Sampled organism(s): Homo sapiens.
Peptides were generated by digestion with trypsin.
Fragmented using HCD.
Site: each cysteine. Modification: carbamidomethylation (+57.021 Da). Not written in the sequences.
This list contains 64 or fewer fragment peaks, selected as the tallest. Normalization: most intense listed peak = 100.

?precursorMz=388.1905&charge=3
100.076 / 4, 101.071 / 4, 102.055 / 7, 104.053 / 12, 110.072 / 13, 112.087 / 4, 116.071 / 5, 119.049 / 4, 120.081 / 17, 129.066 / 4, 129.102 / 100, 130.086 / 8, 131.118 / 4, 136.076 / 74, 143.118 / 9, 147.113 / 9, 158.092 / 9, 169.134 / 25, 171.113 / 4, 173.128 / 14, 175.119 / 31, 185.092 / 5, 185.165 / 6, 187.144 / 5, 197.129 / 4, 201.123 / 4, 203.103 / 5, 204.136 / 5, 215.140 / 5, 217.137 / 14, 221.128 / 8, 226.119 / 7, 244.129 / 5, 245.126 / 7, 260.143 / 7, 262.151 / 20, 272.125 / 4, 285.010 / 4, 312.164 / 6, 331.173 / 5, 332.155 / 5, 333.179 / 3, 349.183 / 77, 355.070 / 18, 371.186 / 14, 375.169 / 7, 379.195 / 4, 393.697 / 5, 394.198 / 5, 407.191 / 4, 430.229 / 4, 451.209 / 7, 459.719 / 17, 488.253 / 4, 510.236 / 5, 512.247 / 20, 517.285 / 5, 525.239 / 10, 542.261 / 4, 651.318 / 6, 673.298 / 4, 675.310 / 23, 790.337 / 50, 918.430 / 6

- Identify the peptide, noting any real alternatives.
  1. LMKDYYSSR (99%)

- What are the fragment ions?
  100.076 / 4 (unassigned), 101.071 / 4 (unassigned), 102.055 / 7 (unassigned), 104.053 / 12 (imm M), 110.072 / 13 (unassigned), 112.087 / 4 (imm R-NH3), 116.071 / 5 (unassigned), 119.049 / 4 (unassigned), 120.081 / 17 (unassigned), 129.066 / 4 (unassigned), 129.102 / 100 (unassigned), 130.086 / 8 (unassigned), 131.118 / 4 (unassigned), 136.076 / 74 (imm Y), 143.118 / 9 (unassigned), 147.113 / 9 (unassigned), 158.092 / 9 (y1-NH3), 169.134 / 25 (unassigned), 171.113 / 4 (unassigned), 173.128 / 14 (unassigned), 175.119 / 31 (y1), 185.092 / 5 (unassigned), 185.165 / 6 (unassigned), 187.144 / 5 (unassigned), 197.129 / 4 (unassigned), 201.123 / 4 (unassigned), 203.103 / 5 (unassigned), 204.136 / 5 (unassigned), 215.140 / 5 (unassigned), 217.137 / 14 (a2), 221.128 / 8 (unassigned), 226.119 / 7 (unassigned), 244.129 / 5 (int KD), 245.126 / 7 (y2-NH3), 260.143 / 7 (int MK), 262.151 / 20 (y2), 272.125 / 4 (unassigned), 285.010 / 4 (unassigned), 312.164 / 6 (unassigned), 331.173 / 5 (y3-H2O), 332.155 / 5 (y3-NH3), 333.179 / 3 (unassigned), 349.183 / 77 (y3), 355.070 / 18 (unassigned), 371.186 / 14 (unassigned), 375.169 / 7 (int MKD), 379.195 / 4 (unassigned), 393.697 / 5 (unassigned), 394.198 / 5 (unassigned), 407.191 / 4 (int KDY), 430.229 / 4 (unassigned), 451.209 / 7 (b7(2+)), 459.719 / 17 (y7(2+)), 488.253 / 4 (b4), 510.236 / 5 (unassigned), 512.247 / 20 (y4), 517.285 / 5 (unassigned), 525.239 / 10 (y8(2+)), 542.261 / 4 (unassigned), 651.318 / 6 (b5), 673.298 / 4 (unassigned), 675.310 / 23 (y5), 790.337 / 50 (y6), 918.430 / 6 (y7)

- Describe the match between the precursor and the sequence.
  Error +0.7 ppm vs. calculated m/z 388.1902.

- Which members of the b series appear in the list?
  b4, b5 and b7.

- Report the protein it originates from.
  Protein CMSS1 (CMSS1, Q9BQ75), residues 98 to 106.

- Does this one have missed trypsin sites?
  1 missed, following K3.